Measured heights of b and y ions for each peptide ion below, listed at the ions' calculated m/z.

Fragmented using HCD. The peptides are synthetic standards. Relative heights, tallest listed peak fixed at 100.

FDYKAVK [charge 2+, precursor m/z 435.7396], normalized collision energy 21
1. 147.113|42 y1
2. 263.103|57 b2
3. 304.692|43 y5²⁺
4. 445.313|17 y4
5. 608.377|100 y5
6. 625.298|23 b5
7. 723.404|64 y6
8. 724.366|40 b6

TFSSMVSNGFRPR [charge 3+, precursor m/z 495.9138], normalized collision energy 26
1. 175.119|1 y1
2. 249.123|9 b2
3. 272.172|1 y2
4. 316.685|1 y5²⁺
5. 336.155|1 b3
6. 373.706|1 y6²⁺
7. 417.222|2 y7²⁺
8. 423.187|1 b4
9. 466.757|5 y8²⁺
10. 532.277|5 y9²⁺
11. 554.228|1 b5
12. 575.793|13 y10²⁺
13. 619.309|100 y11²⁺
14. 632.363|1 y5
15. 692.843|5 y12²⁺
16. 833.438|1 y7
17. 932.506|1 y8

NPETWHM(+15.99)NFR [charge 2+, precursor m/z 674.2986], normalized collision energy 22
1. 175.119|8 y1
2. 212.103|18 b2
3. 322.187|4 y2
4. 341.146|17 b3
5. 436.230|7 y3
6. 442.193|16 b4
7. 568.751|49 y8²⁺
8. 583.266|18 y4
9. 617.277|100 y9²⁺
10. 720.325|40 y5
11. 765.331|8 b6
12. 906.404|29 y6
13. 1007.452|42 y7
14. 1136.494|14 y8

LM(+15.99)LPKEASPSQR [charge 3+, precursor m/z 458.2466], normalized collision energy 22
1. 175.119|2 y1
2. 244.135|57 y4²⁺
3. 261.127|34 b2
4. 287.651|10 y5²⁺
5. 300.183|1 b5²⁺
6. 303.178|2 y2
7. 364.704|5 b6²⁺
8. 374.211|16 b3
9. 387.691|1 y7²⁺
10. 390.210|10 y3
11. 400.223|12 b7²⁺
12. 443.739|27 b8²⁺
13. 451.738|9 y8²⁺
14. 471.264|1 b4
15. 487.262|78 y4
16. 492.265|2 b9²⁺
17. 500.265|55 y9²⁺
18. 535.781|4 b10²⁺
19. 556.807|100 y10²⁺
20. 574.294|46 y5
21. 599.359|2 b5
22. 630.324|41 y11²⁺
23. 645.331|8 y6
24. 728.401|2 b6
25. 774.374|5 y7
26. 799.438|6 b7
27. 886.470|10 b8
28. 902.469|1 y8
29. 999.522|1 y9

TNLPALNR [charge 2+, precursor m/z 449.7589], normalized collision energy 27
1. 175.119|2 y1
2. 216.098|65 b2
3. 285.672|12 y5²⁺
4. 289.162|2 y2
5. 329.182|9 b3
6. 342.214|4 y6²⁺
7. 402.246|2 y3
8. 473.283|10 y4
9. 497.272|1 b5
10. 570.336|100 y5
11. 683.420|16 y6
12. 797.463|1 y7

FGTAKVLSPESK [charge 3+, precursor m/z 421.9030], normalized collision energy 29
1. 147.113|31 y1
2. 205.097|20 b2
3. 230.624|24 y4²⁺
4. 234.145|44 y2
5. 274.140|5 y5²⁺
6. 306.145|6 b3
7. 363.187|7 y3
8. 377.182|9 b4
9. 444.263|15 y8²⁺
10. 460.240|64 y4
11. 479.782|13 y9²⁺
12. 505.277|7 b5
13. 530.306|25 y10²⁺
14. 547.272|52 y5
15. 558.817|100 y11²⁺
16. 604.345|12 b6
17. 660.356|38 y6
18. 759.425|27 y7
19. 887.520|9 y8

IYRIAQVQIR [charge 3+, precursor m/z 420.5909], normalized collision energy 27
1. 175.119|7 y1
2. 208.634|1 y3²⁺
3. 217.132|1 b3²⁺
4. 258.169|2 y4²⁺
5. 273.674|1 b4²⁺
6. 277.155|1 b2
7. 288.203|9 y2
8. 309.192|1 b5²⁺
9. 373.221|4 b6²⁺
10. 416.262|29 y3
11. 422.756|1 b7²⁺
12. 433.256|4 b3
13. 492.309|23 y8²⁺
14. 515.330|23 y4
15. 546.340|2 b4
16. 573.841|100 y9²⁺
17. 617.377|10 b5
18. 643.389|6 y5
19. 714.426|2 y6
20. 745.436|17 b6
21. 827.510|2 y7
22. 844.504|2 b7
23. 972.562|1 b8

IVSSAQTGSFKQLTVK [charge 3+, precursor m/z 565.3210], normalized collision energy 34
1. 147.113|27 y1
2. 213.160|44 b2
3. 246.181|17 y2
4. 300.192|4 b3
5. 347.229|16 y3
6. 432.271|1 y7²⁺
7. 460.313|9 y4
8. 475.787|1 y8²⁺
9. 504.298|4 y9²⁺
10. 554.822|14 y10²⁺
11. 588.372|11 y5
12. 618.851|16 y11²⁺
13. 654.370|24 y12²⁺
14. 697.886|16 y13²⁺
15. 716.466|10 y6
16. 741.402|100 y14²⁺
17. 744.389|1 b8
18. 790.936|17 y15²⁺
19. 831.421|1 b9
20. 863.535|9 y7
21. 950.567|11 y8
22. 1007.588|39 y9
23. 1108.636|41 y10
24. 1234.643|1 b12
25. 1236.695|8 y11
26. 1307.732|3 y12

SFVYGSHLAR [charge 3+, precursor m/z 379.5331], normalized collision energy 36
1. 175.119|44 y1
2. 235.108|21 b2
3. 246.156|30 y2
4. 248.653|49 y4²⁺
5. 292.169|15 y5²⁺
6. 320.680|18 y6²⁺
7. 359.240|57 y3
8. 402.212|12 y7²⁺
9. 496.299|25 y4
10. 583.331|21 y5
11. 640.353|100 y6
12. 803.416|36 y7

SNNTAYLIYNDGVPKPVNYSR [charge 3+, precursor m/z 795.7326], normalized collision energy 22
1. 175.119|1 y1
2. 202.082|33 b2
3. 262.151|1 y2
4. 316.125|11 b3
5. 417.173|27 b4
6. 432.240|1 y7²⁺
7. 480.767|17 y8²⁺
8. 488.210|22 b5
9. 530.301|3 y9²⁺
10. 539.257|1 y4
11. 558.812|8 y10²⁺
12. 616.325|3 y11²⁺
13. 638.326|1 y5
14. 651.273|10 b6
15. 673.347|13 y12²⁺
16. 735.378|9 y6
17. 754.878|66 y13²⁺
18. 764.357|9 b7
19. 811.420|73 y14²⁺
20. 867.962|74 y15²⁺
21. 877.441|5 b8
22. 949.494|100 y16²⁺
23. 960.526|17 y8
24. 985.013|57 y17²⁺
25. 1035.536|22 y18²⁺
26. 1040.505|1 b9
27. 1092.558|18 y19²⁺
28. 1116.616|3 y10
29. 1326.596|1 b12
30. 1345.686|1 y12
31. 1425.664|1 b13
32. 1508.749|1 y13

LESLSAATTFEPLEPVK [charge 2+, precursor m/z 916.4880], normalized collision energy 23
1. 147.113|7 y1
2. 243.134|19 b2
3. 330.166|23 b3
4. 343.234|90 y3
5. 443.250|11 b4
6. 472.277|12 y4
7. 530.282|13 b5
8. 530.290|13 y9²⁺
9. 601.319|20 b6
10. 672.356|24 b7
11. 682.413|72 y6
12. 695.367|3 y13²⁺
13. 751.909|4 y14²⁺
14. 773.404|15 b8
15. 795.425|16 y15²⁺
16. 811.456|45 y7
17. 874.452|10 b9
18. 958.524|60 y8
19. 1021.520|8 b10
20. 1059.572|65 y9
21. 1150.563|16 b11
22. 1160.620|100 y10
23. 1231.657|78 y11
24. 1302.694|37 y12
25. 1389.726|46 y13
26. 1489.742|15 b14
27. 1502.810|6 y14
28. 1589.842|5 y15

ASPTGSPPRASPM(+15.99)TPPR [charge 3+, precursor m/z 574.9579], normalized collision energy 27
1. 159.076|11 b2
2. 175.119|1 y1
3. 256.129|2 b3
4. 357.177|3 b4
5. 357.684|2 y6²⁺
6. 369.224|1 y3
7. 414.198|1 b5
8. 426.222|1 b9²⁺
9. 470.272|1 y4
10. 501.230|3 b6
11. 563.295|6 y10²⁺
12. 611.822|48 y11²⁺
13. 655.338|17 y12²⁺
14. 683.848|100 y13²⁺
15. 734.372|72 y14²⁺
16. 782.899|66 y15²⁺
17. 826.415|1 y16²⁺

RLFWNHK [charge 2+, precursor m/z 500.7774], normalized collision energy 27
1. 147.113|51 y1
2. 284.172|17 y2
3. 427.725|40 b6²⁺
4. 603.340|9 b4
5. 717.383|100 b5
6. 844.446|5 y6
7. 854.442|56 b6

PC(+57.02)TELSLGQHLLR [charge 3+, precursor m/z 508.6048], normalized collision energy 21
1. 258.091|39 b2
2. 269.677|16 y4²⁺
3. 288.203|6 y2
4. 359.138|10 b3
5. 362.217|20 y6²⁺
6. 401.287|12 y3
7. 418.759|10 y7²⁺
8. 488.181|7 b4
9. 518.817|13 y9²⁺
10. 538.346|18 y4
11. 583.338|14 y10²⁺
12. 633.862|100 y11²⁺
13. 688.297|9 b6
14. 713.877|48 y12²⁺
15. 723.426|21 y6